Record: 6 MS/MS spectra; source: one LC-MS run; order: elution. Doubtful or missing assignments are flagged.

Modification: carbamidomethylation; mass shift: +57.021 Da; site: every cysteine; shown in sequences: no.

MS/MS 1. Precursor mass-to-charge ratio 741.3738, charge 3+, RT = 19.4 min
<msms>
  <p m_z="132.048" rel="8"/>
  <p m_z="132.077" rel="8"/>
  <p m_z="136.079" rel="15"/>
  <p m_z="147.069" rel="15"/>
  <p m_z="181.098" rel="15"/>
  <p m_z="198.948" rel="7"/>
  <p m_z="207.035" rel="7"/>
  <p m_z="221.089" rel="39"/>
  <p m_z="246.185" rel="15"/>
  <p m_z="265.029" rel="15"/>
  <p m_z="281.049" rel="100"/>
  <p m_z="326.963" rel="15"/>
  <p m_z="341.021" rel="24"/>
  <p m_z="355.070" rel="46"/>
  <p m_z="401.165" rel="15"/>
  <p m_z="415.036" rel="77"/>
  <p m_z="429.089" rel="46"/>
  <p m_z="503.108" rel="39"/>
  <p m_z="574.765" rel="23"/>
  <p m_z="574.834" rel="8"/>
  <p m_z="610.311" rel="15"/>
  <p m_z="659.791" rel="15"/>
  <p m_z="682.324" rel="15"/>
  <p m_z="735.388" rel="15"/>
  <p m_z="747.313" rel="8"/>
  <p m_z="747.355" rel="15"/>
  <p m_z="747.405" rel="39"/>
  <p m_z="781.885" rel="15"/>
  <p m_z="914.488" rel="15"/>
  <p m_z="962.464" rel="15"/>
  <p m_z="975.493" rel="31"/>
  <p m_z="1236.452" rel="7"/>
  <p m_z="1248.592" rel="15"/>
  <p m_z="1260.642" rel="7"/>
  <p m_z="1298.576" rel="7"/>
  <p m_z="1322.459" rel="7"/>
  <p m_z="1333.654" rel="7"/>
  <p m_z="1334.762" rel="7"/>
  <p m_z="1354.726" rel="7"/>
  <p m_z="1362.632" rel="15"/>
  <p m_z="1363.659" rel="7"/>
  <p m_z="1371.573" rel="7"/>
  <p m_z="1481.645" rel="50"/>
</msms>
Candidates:
1. LSKDHAFYADVDLSGNTLQK | fairly high
Bond coverage: 6 of 19
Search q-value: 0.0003
Fragment annotation: 747.405: y7 | 975.493: y9 | 1260.642: y12 | 962.464: b8 | 574.765: b10^2+ | 1362.632: b12 | 781.885: b14^2+

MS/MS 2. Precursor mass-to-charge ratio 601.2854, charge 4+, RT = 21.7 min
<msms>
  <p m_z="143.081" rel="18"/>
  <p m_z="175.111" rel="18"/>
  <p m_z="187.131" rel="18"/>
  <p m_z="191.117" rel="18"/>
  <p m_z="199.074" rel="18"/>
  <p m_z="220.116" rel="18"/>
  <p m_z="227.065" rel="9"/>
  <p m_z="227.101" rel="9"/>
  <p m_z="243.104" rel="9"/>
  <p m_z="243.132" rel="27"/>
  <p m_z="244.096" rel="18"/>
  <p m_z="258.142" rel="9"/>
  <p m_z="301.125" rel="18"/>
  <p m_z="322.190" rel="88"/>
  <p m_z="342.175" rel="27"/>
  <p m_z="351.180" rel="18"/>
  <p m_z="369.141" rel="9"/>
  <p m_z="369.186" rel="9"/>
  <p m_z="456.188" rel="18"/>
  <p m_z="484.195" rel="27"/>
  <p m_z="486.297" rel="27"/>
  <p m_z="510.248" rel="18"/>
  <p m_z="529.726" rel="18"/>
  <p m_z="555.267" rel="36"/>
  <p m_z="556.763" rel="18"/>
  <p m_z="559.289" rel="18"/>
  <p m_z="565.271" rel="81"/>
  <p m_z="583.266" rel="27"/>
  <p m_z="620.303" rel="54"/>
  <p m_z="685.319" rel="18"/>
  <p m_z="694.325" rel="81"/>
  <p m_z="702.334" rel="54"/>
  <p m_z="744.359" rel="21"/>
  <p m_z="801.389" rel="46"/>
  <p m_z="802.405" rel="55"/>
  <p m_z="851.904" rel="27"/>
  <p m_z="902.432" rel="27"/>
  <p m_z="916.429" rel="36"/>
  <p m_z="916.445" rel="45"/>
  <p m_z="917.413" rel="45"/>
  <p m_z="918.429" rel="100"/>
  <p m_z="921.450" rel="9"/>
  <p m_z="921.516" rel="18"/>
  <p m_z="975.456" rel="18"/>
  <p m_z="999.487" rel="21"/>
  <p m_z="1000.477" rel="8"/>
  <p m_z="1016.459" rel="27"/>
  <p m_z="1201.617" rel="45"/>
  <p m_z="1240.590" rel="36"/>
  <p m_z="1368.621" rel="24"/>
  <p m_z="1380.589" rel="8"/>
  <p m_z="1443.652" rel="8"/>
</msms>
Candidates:
1. LGSENVTTDVEQNVDVHGADFR | fairly high
Bond coverage: 8 of 21
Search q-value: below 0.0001
Fragment annotation: 322.190: y2 | 565.271: y5 | 702.334: y6 | 801.389: y7 | 916.429: y8 | 258.142: b3 | 802.405: b8 | 917.413: b9 | 556.763: y10-NH3^2+ | 1240.590: y11-NH3 | 620.303: y11-H2O^2+ | 1368.621: y12-H2O | 685.319: y12-NH3^2+ | 999.487: y18-H2O^2+ | 484.195: b5-NH3 | 583.266: b6-NH3 | 342.175: int(QNV)

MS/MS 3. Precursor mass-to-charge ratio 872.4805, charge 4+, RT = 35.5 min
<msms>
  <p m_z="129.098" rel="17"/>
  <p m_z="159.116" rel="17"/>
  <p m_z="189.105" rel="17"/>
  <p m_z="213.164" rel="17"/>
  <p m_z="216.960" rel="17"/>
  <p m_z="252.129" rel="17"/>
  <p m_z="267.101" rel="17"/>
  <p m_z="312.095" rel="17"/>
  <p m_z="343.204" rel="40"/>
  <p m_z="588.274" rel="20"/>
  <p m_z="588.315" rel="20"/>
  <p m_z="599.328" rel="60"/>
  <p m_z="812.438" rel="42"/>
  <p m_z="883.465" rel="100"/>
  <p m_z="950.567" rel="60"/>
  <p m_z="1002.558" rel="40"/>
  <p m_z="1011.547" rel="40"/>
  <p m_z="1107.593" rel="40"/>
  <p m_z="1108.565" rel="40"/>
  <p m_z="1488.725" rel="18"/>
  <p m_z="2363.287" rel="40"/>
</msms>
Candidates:
1. AALEKVPQIKPEEVDEILFGGVLQANVGQAPAR | low
Fragment annotation: 343.204: y3 | 599.328: y6 | 812.438: y8 | 883.465: y9 | 1011.547: y10 | 950.567: b9 | 2363.287: b22 | 1107.593: y11-NH3

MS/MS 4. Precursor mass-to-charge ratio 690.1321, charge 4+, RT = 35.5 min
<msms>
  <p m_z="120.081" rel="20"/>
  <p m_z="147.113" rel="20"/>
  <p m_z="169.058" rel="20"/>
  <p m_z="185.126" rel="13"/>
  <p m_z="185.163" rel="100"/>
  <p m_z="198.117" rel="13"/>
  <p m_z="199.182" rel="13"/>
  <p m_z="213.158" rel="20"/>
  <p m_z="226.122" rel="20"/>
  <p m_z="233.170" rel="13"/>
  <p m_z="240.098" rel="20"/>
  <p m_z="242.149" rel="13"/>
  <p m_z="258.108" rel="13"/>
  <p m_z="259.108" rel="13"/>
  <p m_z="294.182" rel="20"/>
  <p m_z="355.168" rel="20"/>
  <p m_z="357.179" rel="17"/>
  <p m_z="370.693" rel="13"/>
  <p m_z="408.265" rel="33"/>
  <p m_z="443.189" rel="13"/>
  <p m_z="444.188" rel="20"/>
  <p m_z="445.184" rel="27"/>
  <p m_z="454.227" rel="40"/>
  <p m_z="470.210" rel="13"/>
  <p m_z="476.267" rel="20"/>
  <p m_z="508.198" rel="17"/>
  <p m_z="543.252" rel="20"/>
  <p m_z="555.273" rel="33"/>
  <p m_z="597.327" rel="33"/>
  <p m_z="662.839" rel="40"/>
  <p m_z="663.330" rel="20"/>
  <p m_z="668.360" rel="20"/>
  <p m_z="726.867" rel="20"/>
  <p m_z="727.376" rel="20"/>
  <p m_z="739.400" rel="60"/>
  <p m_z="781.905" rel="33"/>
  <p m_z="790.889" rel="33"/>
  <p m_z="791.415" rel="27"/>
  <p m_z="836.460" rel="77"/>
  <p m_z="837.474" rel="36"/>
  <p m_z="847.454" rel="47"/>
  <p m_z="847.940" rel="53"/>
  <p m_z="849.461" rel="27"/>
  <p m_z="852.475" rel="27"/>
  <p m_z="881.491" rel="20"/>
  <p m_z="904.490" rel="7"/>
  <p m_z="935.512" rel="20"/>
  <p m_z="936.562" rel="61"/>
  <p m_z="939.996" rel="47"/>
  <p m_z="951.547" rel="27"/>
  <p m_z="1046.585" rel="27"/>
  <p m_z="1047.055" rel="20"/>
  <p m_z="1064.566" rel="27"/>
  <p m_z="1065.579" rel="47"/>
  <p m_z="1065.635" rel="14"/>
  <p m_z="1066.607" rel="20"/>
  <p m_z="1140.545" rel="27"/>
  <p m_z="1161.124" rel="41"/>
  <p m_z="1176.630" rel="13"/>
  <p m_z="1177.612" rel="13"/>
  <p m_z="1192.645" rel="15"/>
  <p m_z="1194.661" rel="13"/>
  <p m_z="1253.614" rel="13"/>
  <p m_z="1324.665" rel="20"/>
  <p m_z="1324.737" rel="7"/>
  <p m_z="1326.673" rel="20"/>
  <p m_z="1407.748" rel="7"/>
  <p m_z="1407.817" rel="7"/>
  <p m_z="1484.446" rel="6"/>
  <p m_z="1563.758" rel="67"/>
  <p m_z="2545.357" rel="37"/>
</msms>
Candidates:
1. IVPQEVTIALLQQAIQEKYSEGATK | fairly high
Bond coverage: 10 of 24
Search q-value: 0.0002
Fragment annotation: 147.113: y1 | 1140.545: y10 | 1253.614: y11 | 1324.665: y12 | 662.839: y12^2+ | 726.867: y13^2+ | 790.889: y14^2+ | 847.454: y15^2+ | 1046.585: y19^2+ | 2545.357: y23 | 213.158: b2 | 951.547: b9 | 1563.758: y14-NH3 | 781.905: y14-H2O^2+ | 185.163: a2 | 240.098: int(EGA-H2O) | 258.108: int(EGA) | 454.227: int(VPQE) | 555.273: int(PQEVT) | 668.360: int(PQEVTI)

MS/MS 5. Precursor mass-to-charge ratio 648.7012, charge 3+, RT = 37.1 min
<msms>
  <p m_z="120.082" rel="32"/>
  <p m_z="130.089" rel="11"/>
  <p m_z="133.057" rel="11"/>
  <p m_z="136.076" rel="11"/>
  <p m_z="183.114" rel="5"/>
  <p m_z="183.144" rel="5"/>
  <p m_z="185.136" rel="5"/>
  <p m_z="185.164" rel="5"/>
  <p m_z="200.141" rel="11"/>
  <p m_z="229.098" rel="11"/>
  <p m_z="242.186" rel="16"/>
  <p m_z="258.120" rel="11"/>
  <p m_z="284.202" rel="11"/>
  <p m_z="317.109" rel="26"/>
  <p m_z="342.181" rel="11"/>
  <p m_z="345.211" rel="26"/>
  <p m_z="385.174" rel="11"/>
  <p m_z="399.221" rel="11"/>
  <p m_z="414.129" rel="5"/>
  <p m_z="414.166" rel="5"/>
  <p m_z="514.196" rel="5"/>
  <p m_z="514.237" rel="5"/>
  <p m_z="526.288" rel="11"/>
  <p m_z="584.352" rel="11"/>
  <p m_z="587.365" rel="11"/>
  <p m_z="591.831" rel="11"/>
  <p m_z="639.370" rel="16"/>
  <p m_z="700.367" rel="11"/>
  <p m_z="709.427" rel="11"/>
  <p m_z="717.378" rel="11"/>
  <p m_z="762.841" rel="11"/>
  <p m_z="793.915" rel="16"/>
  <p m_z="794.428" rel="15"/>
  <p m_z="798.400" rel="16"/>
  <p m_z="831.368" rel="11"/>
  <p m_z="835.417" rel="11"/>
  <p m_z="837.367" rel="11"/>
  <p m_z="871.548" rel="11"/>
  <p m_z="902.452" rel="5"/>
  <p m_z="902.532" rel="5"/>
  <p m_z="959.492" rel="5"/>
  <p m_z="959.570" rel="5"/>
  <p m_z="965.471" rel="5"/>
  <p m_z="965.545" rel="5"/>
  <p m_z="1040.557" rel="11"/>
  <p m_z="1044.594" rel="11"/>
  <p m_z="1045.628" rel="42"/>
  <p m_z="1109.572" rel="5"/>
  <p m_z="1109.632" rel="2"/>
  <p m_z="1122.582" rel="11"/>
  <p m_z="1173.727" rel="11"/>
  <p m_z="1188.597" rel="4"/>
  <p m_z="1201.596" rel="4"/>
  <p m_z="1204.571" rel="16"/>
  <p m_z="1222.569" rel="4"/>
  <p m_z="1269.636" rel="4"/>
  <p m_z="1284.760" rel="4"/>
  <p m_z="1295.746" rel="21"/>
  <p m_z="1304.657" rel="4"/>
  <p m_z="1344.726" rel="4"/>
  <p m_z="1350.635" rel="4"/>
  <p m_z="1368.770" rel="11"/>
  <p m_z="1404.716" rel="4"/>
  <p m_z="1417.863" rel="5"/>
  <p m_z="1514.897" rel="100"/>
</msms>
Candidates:
1. SDNLPMIKPFLISVLEK | fairly high
Bond coverage: 5 of 16
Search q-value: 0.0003
Fragment annotation: 1045.628: y9 | 1173.727: y10 | 587.365: y10^2+ | 709.427: y12^2+ | 1514.897: y13 | 317.109: b3 | 342.181: int(LPM) | 120.082: immonium F

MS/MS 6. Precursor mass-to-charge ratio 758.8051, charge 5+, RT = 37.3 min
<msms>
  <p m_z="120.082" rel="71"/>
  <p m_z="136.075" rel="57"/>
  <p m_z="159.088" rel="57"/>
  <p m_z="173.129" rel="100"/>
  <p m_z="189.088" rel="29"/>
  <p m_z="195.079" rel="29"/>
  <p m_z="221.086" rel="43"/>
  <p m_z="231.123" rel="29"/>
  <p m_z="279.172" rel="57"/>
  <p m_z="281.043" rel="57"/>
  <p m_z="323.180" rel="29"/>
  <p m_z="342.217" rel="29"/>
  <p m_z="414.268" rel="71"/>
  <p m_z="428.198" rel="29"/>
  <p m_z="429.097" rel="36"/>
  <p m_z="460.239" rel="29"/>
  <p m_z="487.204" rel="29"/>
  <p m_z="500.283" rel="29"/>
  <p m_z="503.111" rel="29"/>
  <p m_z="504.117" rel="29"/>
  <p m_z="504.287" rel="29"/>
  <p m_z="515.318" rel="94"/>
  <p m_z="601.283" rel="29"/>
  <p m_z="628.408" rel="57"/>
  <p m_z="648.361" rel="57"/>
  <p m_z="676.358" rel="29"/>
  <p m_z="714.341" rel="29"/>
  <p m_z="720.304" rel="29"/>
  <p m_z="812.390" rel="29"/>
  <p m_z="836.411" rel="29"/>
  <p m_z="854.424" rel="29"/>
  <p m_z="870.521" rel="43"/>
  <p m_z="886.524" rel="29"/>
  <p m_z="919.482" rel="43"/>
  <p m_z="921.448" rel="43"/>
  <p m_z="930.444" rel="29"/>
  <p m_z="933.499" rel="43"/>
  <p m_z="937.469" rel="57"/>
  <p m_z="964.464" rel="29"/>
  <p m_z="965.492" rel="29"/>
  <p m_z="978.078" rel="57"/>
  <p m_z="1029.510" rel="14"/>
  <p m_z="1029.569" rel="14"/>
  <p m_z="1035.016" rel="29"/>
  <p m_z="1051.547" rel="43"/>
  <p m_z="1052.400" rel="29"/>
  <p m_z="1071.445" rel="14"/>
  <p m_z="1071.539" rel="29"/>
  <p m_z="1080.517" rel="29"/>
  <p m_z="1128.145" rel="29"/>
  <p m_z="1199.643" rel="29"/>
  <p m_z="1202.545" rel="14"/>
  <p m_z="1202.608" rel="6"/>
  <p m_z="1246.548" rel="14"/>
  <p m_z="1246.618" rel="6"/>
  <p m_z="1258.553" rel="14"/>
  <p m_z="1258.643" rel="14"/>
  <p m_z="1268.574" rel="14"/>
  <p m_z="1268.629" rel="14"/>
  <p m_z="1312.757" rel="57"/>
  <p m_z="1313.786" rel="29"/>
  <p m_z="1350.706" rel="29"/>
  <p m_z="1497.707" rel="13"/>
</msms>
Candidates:
1. YADKSTGLTLTQAWNNANALDTKIELSELLTPGLK | low
Fragment annotation: 414.268: y4 | 515.318: y5 | 628.408: y6 | 870.521: y8 | 1312.757: y12 | 836.411: b8 | 937.469: b9 | 1350.706: b13 | 136.075: immonium Y

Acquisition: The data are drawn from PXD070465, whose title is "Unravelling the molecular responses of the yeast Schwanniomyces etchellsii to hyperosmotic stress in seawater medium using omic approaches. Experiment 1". Sample conditions: organism: Schwanniomyces etchellsii; strain: CECT 11406; material: yeast cells. Protease for the digest: trypsin. Spectrometer: TripleTOF 6600+.